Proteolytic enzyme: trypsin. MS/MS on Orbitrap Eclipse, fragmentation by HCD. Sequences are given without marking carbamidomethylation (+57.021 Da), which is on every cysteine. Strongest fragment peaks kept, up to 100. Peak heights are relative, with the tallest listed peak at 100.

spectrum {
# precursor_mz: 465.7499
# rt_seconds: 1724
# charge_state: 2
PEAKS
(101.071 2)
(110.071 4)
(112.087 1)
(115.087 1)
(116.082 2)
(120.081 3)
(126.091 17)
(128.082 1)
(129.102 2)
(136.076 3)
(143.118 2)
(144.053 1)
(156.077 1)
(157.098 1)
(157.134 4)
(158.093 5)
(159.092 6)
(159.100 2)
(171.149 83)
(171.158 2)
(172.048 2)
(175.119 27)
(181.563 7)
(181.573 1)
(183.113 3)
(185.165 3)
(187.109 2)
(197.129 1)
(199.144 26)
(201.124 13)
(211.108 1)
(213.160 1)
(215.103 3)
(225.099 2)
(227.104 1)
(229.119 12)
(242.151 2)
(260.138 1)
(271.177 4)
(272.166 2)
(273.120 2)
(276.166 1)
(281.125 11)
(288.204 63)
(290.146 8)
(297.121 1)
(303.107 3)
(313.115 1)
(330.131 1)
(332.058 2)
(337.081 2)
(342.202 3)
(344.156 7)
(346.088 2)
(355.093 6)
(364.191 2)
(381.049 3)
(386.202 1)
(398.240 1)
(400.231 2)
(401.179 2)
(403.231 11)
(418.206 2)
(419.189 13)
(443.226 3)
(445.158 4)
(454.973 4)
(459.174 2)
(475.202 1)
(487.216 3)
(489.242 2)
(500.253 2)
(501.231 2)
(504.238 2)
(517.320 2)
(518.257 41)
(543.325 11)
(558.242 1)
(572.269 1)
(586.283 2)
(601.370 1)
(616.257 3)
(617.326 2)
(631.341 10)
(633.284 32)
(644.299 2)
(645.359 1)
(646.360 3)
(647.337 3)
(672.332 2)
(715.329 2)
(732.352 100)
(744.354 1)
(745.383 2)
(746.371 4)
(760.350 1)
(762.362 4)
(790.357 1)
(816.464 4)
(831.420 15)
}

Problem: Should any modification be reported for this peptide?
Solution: No, nothing to report.

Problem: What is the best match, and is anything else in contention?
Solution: VVVDDDLR
Estimated confidence: 0.99

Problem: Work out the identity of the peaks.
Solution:
- y6, 732.352
- a2, 171.149
- y2, 288.204
- y4, 518.257
- y5, 633.284
- y1, 175.119
- b2, 199.144
- y7, 831.420
- int. DL-CO, 201.124
- int. DL, 229.119
- y3, 403.231
- y1-NH3, 158.093
- int. VDDD, 445.158
- y2-NH3, 271.177
- int. VD, 215.103
- y5-NH3, 616.257
- y6-NH3, 715.329
- y4-NH3, 501.231
- int. DDDL, 459.174
- int. DDD, 346.088
- int. VD-CO, 187.109
- imm R-NH3, 112.087
- int. VDD, 330.131
- y3-NH3, 386.202